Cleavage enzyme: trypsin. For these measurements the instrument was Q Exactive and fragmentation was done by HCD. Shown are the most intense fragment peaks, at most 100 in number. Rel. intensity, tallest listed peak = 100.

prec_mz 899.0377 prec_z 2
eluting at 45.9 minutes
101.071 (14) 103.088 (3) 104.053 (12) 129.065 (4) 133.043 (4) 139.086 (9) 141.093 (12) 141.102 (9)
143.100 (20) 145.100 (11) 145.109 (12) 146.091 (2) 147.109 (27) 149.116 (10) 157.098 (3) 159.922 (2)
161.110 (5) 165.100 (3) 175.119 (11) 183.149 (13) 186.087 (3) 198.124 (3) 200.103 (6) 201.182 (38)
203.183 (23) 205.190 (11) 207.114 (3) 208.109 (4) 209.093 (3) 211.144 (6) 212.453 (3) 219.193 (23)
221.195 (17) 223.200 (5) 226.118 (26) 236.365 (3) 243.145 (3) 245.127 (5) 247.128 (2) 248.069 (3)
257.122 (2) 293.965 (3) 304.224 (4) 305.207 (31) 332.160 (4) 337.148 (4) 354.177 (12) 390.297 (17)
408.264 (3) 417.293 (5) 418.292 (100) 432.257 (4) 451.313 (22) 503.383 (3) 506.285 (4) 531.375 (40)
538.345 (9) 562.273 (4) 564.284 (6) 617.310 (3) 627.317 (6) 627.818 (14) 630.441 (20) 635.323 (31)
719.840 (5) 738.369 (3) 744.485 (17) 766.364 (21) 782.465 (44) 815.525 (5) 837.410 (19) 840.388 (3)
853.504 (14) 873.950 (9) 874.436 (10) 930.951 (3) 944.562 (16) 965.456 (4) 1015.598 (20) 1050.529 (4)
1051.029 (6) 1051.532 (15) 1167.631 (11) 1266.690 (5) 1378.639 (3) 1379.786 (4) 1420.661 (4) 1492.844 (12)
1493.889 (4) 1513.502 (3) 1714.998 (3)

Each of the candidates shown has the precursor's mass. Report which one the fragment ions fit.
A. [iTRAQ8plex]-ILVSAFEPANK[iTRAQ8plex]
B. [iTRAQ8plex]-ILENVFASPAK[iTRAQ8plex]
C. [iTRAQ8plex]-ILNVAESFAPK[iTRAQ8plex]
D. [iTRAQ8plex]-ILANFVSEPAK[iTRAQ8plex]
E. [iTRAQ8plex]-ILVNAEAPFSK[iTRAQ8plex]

E, peptide [iTRAQ8plex]-ILVNAEAPFSK[iTRAQ8plex]. Matched b and y ion counts: 7 for A, 5 for B, 9 for C, 5 for D and 14 for E.

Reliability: confident
Explained peaks: 305.207 intact tag; 332.160 int. PFS; 390.297 a1; 418.292 b1; 451.313 y1; 503.383 a2; 531.375 b2; 538.345 y2; 630.441 b3; 744.485 b4; 782.465 y4; 815.525 b5; 853.504 y5; 944.562 b6; 1015.598 b7; 1167.631 y8; 1266.690 y9; 1379.786 y10